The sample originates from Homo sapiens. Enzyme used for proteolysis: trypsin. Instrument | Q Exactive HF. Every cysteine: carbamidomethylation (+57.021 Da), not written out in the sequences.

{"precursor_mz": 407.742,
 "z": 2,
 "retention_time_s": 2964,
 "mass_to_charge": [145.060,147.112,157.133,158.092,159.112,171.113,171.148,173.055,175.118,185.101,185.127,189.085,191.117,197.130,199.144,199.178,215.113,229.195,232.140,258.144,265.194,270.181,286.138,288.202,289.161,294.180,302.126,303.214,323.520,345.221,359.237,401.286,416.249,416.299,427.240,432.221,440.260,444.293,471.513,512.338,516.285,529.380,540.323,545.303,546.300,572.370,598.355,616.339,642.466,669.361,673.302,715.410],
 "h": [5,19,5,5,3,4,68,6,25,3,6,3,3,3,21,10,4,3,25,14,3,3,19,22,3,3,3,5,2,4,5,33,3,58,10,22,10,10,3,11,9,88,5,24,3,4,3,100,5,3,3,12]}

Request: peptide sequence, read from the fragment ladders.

The precursor at m/z 407.742, charge 2+, has a neutral mass of 813.469 Da.

The y series is read from the C-terminus and starts from water plus a proton (19.018):
y1 175.118: +156.100 = R
y2 232.140: +57.022 = G
y4 432.221: +200.081 = a gap that could be A + E
y5 545.303: +113.082 = L/I
y6 616.339: +71.036 = A
y7 715.410: +99.071 = V
Step from the final y ion to the whole peptide (MH+): 99.07 = V

b series | from N-terminus | start H+ (1.007):
b2 199.144: +198.137 = a gap consistent with V + V
b3 270.181: +71.037 = A

Result: VVAL[gap 200.081]GR, incomplete where a mass is shown. L = Leu or Ile.

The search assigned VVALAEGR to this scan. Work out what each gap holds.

200.081: AE, 200.080 by calculation
Total: 813.471 Da calculated, 813.469 Da from the precursor.

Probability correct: 0.99
Peaks accounted for:
y1+ +R: 175.118
y2+ +G: 232.140
y4+ +AE: 432.221
y5+ +L: 545.303
y6+ +A: 616.339
y7+ +V: 715.410
b2+ +VV: 199.144
b3+ +A: 270.181
y1-NH3+: 158.092
y2-NH3+: 215.113
a2+: 171.148
internal AL-CO: 157.133
internal VA: 171.113
internal AL: 185.127